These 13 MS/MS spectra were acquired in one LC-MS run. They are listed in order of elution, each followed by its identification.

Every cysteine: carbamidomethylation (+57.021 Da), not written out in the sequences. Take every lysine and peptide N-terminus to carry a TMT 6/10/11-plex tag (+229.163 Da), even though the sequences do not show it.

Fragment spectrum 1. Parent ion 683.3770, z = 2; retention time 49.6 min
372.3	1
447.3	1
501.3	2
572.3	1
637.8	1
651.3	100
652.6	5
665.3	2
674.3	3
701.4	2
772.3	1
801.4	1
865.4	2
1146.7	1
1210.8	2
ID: AAEAEAM[Oxidation]AK (prob. 90%)
Backbone bonds with an ion: 6 of 8
Species: Paratrimastix pyriformis
Stretches of unproven order: A1-A2, A8-K9
Fragment ions:
precursor-18^2+ 674.3
y4 665.3
b3 501.3
b5 701.4
b4 572.3
b6 772.3
y2 447.3
b2 372.3

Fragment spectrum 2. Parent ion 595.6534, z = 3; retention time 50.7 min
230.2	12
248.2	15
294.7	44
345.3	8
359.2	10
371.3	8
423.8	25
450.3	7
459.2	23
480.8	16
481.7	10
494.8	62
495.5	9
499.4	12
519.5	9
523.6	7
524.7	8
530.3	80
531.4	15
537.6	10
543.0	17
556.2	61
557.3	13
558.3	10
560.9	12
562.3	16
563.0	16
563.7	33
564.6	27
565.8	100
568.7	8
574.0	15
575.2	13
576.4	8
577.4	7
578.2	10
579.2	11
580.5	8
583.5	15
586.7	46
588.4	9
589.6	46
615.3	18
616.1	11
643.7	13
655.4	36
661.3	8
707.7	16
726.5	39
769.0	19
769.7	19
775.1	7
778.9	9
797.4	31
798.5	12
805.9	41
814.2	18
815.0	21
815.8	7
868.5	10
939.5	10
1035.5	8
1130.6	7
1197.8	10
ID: RSDEEAAAAVGQPVR (prob. 99%)
Backbone bonds with an ion: 11 of 14
Species: Paratrimastix pyriformis
Stretches of unproven order: R1-D3, P13-V14
Fragment ions:
b9^2+ 565.8
b8^2+ 530.3
b7^2+ 494.8
y5 556.2
precursor-18^3+ 589.6
b3^2+ 294.7
b14^2+ 805.9
y7 726.5
y6 655.4
y8 797.4
b5^2+ 423.8
b6^2+ 459.2
b10^2+ 615.3
b12^2+ 707.7
y5 M+1 557.3
y8 M+1 798.5
y4 499.4
b4^2+ 359.2
y9 868.5
y10 939.5
b3 588.4
y3 371.3
b9 1130.6
b6-18^2+ 450.3

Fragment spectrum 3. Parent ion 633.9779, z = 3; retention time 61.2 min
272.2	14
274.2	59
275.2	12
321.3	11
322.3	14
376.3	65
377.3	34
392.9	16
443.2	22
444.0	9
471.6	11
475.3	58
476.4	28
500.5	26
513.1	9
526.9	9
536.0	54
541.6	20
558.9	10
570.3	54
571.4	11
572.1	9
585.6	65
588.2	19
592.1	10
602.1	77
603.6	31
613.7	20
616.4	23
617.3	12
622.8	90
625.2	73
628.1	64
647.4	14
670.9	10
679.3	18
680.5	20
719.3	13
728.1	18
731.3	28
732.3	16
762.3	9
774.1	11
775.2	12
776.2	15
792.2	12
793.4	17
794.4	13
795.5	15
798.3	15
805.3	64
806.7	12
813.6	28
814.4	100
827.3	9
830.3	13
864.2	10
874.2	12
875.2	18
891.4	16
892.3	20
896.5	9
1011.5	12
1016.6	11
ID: DNMGHTGGAVGIDGDVR (prob. 99%)
Backbone bonds with an ion: 7 of 16
Species: Paratrimastix pyriformis
Stretches of unproven order: D1-G4, T6-G8, G11-D13, G14-D15, V16-R17
Fragment ions:
b15^2+ 814.4
b10^2+ 585.6
precursor-18^3+ 628.1
y2 274.2
b9^2+ 536.0
y7 731.3
b8^2+ 500.5
b13^2+ 728.1
b5^2+ 392.9
y7 M+1 732.3
b4 647.4
y8 830.3
y12^2+ 558.9

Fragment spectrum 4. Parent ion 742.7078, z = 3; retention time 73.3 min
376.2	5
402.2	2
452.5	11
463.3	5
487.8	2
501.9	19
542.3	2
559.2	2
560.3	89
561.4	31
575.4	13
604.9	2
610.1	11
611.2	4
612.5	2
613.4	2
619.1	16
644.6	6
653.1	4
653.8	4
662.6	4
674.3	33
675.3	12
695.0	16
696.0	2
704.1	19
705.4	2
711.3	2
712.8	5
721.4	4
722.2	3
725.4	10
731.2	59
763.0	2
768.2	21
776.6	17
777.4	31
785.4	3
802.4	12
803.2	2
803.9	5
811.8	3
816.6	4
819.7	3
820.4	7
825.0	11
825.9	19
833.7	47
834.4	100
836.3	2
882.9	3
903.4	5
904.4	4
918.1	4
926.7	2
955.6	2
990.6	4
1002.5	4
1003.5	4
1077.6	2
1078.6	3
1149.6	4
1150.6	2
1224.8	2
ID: DEHYEVFSSTQNPSK (prob. 99%)
Backbone bonds with an ion: 8 of 14
Species: Paratrimastix pyriformis
Stretches of unproven order: D1-V6, S9-T10
Fragment ions:
y3 560.3
b12^2+ 833.7
y4 674.3
y3 M+1 561.4
b11-18^2+ or b11-17^2+ 768.2
b6^2+ 501.9
b11^2+ 776.6
b8^2+ 619.1
b7^2+ 575.4
y4 M+1 675.3
y5 802.4
b12-18^2+ 825.0
y6^2+ or b5^2+ 452.5
y1 376.2
y2 463.3
b10^2+ 712.8
b6 1002.5
y7 990.6
b7 1149.6
y5-17 785.4
y3-18 542.3
b7 M+1 1150.6
y8 1077.6
y5 M+1 803.2

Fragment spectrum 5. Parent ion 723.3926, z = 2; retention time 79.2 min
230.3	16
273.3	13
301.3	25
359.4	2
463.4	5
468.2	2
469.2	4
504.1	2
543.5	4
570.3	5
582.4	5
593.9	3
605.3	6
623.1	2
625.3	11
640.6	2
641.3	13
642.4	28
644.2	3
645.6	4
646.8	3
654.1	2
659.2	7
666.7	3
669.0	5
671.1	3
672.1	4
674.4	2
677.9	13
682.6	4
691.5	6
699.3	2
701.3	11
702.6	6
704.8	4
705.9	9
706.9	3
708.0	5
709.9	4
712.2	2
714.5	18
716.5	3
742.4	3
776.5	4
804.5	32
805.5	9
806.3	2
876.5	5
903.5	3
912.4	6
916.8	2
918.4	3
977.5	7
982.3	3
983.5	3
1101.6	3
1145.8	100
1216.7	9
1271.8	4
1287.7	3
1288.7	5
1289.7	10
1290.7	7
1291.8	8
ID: APATAYPPCLR (prob. 99%)
Backbone bonds with an ion: 6 of 10
Species: Paratrimastix pyriformis
Stretches of unproven order: P2-A3, P7-L10
Fragment ions:
y10 1145.8
b6 804.5
y5 642.4
b1 301.3
precursor-18^2+ 714.5
a1 273.3
b5 641.3
y5-17 625.3
y8 977.5
y7 876.5
b4 570.3
a6 776.5
b10 1271.8

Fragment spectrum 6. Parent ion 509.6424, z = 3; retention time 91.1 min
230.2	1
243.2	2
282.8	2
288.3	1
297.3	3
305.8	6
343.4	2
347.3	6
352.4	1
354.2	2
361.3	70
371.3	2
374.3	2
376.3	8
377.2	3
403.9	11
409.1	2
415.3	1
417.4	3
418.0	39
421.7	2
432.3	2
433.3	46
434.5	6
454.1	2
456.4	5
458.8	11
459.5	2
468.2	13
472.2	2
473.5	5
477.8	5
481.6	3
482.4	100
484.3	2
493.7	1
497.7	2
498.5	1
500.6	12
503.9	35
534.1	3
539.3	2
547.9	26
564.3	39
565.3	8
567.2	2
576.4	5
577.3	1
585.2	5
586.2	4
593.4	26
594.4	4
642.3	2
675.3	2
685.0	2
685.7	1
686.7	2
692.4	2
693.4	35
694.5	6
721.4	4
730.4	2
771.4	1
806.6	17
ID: LLHQLEMGK (prob. 99%)
Backbone bonds with an ion: 7 of 8
Stretches of unproven order: L1-L2
Fragment ions:
b6^2+ 482.4
b4^2+ 361.3
y2 433.3
b5^2+ 418.0
y3 564.3
precursor-18^3+ 503.9
y4 693.4
b3 593.4
b7^2+ 547.9
y5 or a5 806.6
y6^2+ 468.2
y6-18^2+ 458.8
y5^2+ 403.9
y1 376.3
y3 M+1 565.3
y2 M+1 434.5
y4^2+ 347.3
y4 M+1 694.5
b2 456.4
b3 M+1 594.4
b4 721.4
b3^2+ 297.3
y1 M+1 377.2

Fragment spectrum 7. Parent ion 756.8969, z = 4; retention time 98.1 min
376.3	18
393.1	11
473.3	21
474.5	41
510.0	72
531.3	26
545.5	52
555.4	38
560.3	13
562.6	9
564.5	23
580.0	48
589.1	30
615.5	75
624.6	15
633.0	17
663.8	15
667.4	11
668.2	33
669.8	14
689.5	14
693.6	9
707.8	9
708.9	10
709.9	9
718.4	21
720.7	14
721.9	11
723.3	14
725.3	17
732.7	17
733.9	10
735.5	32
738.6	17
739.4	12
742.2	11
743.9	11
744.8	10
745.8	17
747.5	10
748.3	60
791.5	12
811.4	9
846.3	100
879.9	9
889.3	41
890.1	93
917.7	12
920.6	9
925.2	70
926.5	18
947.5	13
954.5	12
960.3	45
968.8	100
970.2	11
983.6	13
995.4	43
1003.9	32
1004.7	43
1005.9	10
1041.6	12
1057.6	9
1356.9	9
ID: VIIYNDAASASPESLPRPAPNAEEQR (prob. 90%)
Backbone bonds with an ion: 10 of 25
Species: Paratrimastix pyriformis
Stretches of unproven order: V1-I3, N5-D6, P12-S14, P16-R26
Fragment ions:
y15^2+ 846.3
y18^2+ 968.8
y17^2+ 925.2
y16^2+ 889.3
b3 555.4
y19^2+ 1003.9
y15^3+ 564.5
b4 718.4
y11^2+ 633.0
y12^2+ 689.5
b6 947.5
y20^3+ 693.6
b16-18^2+ 920.6

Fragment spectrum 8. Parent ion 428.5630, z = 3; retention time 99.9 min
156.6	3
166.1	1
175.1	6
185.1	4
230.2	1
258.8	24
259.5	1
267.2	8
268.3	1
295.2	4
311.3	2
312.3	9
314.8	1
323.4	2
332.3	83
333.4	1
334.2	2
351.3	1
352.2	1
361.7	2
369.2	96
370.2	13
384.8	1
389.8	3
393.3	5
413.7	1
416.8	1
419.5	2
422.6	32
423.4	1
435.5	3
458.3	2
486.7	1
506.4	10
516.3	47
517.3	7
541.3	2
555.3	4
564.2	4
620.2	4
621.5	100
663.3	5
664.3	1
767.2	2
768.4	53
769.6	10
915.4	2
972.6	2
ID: YLDFFGHR (prob. 99%)
Backbone bonds with an ion: 7 of 7
Species: Paratrimastix pyriformis
Stretches of unproven order: none
Fragment ions:
b3 621.5
y3 369.2
y5^2+ 332.3
b4 768.4
y4 516.3
precursor-18^3+ 422.6
y4^2+ 258.8
y3 M+1 370.2
b2 506.4
y2 312.3
y4 M+1 517.3
y1 175.1
b1 393.3
y5 663.3
y3^2+ 185.1
b7^2+ 555.3
y2-17 295.2
y6^2+ 389.8
y2^2+ 156.6
y5 M+1 664.3

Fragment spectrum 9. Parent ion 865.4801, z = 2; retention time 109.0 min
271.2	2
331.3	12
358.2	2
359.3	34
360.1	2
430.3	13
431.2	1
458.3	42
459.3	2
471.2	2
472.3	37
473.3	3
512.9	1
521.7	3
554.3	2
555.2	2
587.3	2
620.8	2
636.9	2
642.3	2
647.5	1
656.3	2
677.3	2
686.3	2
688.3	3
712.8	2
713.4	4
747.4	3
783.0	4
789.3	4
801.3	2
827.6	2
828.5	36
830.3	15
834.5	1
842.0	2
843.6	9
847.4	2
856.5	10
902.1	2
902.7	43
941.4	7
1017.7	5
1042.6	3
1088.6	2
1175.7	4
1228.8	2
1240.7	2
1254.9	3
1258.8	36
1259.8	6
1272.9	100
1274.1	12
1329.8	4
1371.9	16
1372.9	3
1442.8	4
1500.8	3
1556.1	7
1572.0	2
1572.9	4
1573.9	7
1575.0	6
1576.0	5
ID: EVPSADLTTDAIIR (prob. 99%)
Backbone bonds with an ion: 13 of 13
Species: Paratrimastix pyriformis
Stretches of unproven order: none
Fragment ions:
y12 1272.9
y8 902.7
b2 458.3
y4 472.3
b6 828.5
b10 1258.8
b1 359.3
y13 1371.9
a2 430.3
a1 331.3
precursor-18^2+ 856.5
b13 1556.1
b7 941.4
b10 M+1 1259.8
y9 1017.7
b12 1442.8
y11 1175.7
b11 1329.8
b5 713.4
b8 1042.6
y4 M+1 473.3
y12-18 1254.9
y6 688.3
y13 M+1 1372.9
y10 1088.6
b2 M+1 459.3
b4 642.3
y5 587.3
b1 M+1 360.1
b10-18 1240.7

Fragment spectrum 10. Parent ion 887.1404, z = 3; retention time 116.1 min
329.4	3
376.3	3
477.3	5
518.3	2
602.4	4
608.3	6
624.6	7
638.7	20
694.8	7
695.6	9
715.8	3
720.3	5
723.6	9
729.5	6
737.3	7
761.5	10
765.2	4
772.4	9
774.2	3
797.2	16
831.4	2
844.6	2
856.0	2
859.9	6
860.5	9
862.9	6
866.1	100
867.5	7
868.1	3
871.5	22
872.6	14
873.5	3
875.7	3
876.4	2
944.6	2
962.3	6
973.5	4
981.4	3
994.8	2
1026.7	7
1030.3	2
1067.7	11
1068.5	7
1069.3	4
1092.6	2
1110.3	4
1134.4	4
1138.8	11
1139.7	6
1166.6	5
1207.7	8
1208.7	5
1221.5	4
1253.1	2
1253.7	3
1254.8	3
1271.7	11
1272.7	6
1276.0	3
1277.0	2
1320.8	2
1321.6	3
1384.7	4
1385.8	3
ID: VLCLGVPVAHLGM[Oxidation]SNEEMTK (prob. 98%)
Backbone bonds with an ion: 13 of 19
Species: Paratrimastix pyriformis
Stretches of unproven order: L2-C3, L4-G5, P7-A9, M13-N15
Fragment ions:
y5 866.1
b6 871.5
b10^2+ 638.7
b13^2+ or y12^2+ 797.2
b6 M+1 872.6
y9 1271.7
b8 or y7 1067.7
b9 1138.8
y11^2+ 761.5
b5 772.4
b12^2+ 723.6
y4 737.3
b17^2+ 1026.7
y9 M+1 1272.7
b9 M+1 1139.7
y3 608.3
y2 477.3
y10 1384.7
b3 602.4
y10 M+1 1385.8
y1 376.3
b10 1276.0
b1 329.4
y15^2+ 944.6
b10 M+1 1277.0

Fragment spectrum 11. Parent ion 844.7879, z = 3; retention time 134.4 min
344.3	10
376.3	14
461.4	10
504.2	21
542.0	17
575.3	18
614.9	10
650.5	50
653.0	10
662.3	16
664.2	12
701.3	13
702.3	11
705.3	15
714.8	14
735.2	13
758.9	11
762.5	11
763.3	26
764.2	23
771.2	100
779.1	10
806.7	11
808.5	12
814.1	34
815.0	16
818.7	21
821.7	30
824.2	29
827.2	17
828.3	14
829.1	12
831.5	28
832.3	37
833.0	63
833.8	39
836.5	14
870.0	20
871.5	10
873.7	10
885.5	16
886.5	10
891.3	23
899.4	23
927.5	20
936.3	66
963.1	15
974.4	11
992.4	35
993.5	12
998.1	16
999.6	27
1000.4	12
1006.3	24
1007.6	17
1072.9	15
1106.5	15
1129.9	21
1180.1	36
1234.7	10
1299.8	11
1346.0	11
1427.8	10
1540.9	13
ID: DLATALGQTQAQLTQTSADLTR (prob. 99%)
Backbone bonds with an ion: 13 of 21
Species: Paratrimastix pyriformis
Stretches of unproven order: D1-A5, L6-G7, T9-Q10, D19-T21
Fragment ions:
b13^2+ 771.2
b16^2+ 936.3
b11^2+ 650.5
b21^2+ 1180.1
y9 992.4
y15^2+ 831.5
b8 999.6
y7 763.3
y8 891.3
y4 504.2
y5 575.3
b15^2+ 885.5
y6 662.3
b12-18^2+ 705.3
b12^2+ 714.8
b5 701.3
b13 1540.9
y9 M+1 993.5
b8 M+1 1000.4
y9-18 974.4
b7 871.5
y12^2+ 653.0
b12 1427.8

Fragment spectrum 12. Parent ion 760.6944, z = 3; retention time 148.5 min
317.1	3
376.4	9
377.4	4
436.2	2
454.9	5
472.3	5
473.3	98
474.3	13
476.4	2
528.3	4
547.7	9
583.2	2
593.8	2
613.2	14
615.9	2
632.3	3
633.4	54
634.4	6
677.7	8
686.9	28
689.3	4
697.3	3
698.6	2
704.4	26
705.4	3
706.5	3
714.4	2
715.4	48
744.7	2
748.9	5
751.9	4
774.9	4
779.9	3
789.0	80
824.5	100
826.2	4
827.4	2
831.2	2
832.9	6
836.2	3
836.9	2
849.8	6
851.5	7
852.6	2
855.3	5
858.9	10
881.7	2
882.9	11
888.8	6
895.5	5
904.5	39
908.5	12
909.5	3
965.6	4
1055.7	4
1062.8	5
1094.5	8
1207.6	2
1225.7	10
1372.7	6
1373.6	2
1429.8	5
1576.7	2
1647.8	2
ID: GDESAFEEMFGFACPK (prob. 99%)
Backbone bonds with an ion: 10 of 15
Species: Paratrimastix pyriformis
Stretches of unproven order: G1-A5, F6-E7
Fragment ions:
b13^2+ 824.5
y2 473.3
b12^2+ 789.0
y3 633.4
b11^2+ 715.4
b14^2+ 904.5
b10^2+ 686.9
y4 704.4
b9^2+ 613.2
y2 M+1 474.3
y6 908.5
b9 1225.7
b8^2+ 547.7
y1 376.4
b8 1094.5
b10-18^2+ 677.7
y5 851.5
y3 M+1 634.4
b10 1372.7
b11 1429.8
y6^2+ 454.9
b14-18^2+ 895.5
y7^2+ 528.3
y7 1055.7
b7 965.6
b5 689.3
y6 M+1 909.5
b12-18^2+ 779.9
b11-18^2+ 706.5
y4 M+1 705.4
y8^2+ 593.8
b9-18 1207.6
b10 M+1 1373.6
b13 1647.8
y5 M+1 852.6
b12 1576.7

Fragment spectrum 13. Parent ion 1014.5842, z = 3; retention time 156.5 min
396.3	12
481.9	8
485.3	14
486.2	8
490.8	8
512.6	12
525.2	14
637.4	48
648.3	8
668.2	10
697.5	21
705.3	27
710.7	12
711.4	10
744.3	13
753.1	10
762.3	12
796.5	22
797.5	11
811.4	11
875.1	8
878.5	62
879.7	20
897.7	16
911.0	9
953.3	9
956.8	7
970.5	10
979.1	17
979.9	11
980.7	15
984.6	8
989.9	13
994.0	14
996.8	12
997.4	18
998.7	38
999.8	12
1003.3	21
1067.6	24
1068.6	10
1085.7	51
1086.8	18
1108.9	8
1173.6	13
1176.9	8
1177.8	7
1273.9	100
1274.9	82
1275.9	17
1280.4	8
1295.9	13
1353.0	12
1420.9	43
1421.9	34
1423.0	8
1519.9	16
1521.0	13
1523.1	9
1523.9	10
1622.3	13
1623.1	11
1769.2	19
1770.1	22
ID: AALPDVTTSPIGGLVFPGLQPLGVSHLR (prob. 99%)
Backbone bonds with an ion: 12 of 27
Stretches of unproven order: A1-L3, P4-D5, P10-I11, G12-L14, G18-Q20, P21-R28
Fragment ions:
y12 1273.9
y12 M+1 1274.9
y8 878.5
b9 1085.7
y12^2+ 637.4
y13 1420.9
b8 998.7
y13 M+1 1421.9
b9-18 1067.6
b16 M+1 1770.1
b6 796.5
b5 697.5
b16 1769.2
b9 M+1 1086.8
y19^2+ 979.1
b7 897.7
y14 1519.9
b8-18 980.7
b3 485.3
y23^2+ 1173.6
b11 1295.9
y14 M+1 1521.0
b14^2+ 762.3
b8 M+1 999.8
b6 M+1 797.5
b14 M+1 1523.9
b14-18^2+ 753.1
b9-18 M+1 1068.6
b18-18^2+ 953.3
b14 1523.1
y11 1176.9

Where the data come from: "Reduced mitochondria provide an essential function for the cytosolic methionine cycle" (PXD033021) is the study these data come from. The biological material was derived from Paratrimastix pyriformis. Recorded for this sample: material: cells; tmt channels: differential centrifugation subcellular fractions (LOPIT). The proteins underwent trypsin digestion. How were the spectra acquired? On Orbitrap Fusion, using CID. MS2 resolution: low (0.5 m/z tolerance).